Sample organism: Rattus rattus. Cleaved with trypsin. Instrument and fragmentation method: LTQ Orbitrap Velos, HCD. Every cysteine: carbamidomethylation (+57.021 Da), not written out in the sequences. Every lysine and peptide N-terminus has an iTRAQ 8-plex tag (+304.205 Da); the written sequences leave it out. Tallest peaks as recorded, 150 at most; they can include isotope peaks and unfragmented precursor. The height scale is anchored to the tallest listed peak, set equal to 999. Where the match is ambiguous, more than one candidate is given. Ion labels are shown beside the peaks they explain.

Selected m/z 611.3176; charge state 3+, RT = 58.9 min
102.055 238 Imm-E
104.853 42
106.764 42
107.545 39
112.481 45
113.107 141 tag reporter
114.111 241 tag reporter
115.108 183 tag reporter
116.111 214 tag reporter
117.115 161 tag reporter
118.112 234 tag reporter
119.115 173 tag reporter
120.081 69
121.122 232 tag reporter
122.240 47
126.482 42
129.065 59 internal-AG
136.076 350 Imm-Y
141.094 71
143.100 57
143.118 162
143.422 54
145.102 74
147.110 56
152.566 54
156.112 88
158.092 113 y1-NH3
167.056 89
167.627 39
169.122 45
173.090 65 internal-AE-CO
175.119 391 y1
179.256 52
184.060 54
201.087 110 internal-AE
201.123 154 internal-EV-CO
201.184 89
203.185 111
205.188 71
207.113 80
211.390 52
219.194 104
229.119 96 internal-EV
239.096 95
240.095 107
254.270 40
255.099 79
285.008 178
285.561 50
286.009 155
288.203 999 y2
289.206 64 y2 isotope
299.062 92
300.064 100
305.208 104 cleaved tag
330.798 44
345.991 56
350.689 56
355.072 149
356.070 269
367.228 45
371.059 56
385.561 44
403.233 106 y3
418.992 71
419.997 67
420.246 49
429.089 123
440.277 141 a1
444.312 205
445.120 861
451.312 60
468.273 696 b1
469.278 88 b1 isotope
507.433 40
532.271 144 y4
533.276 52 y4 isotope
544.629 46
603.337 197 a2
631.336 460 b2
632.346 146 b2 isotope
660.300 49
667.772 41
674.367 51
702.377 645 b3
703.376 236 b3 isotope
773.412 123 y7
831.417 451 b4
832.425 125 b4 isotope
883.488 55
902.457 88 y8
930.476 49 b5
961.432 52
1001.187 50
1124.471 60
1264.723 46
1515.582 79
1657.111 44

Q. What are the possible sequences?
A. YYAEVEAGIEDLR (99%)

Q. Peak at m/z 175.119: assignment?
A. For m/z 175.119, the assignment is y1: the last residue (R), charge 1+.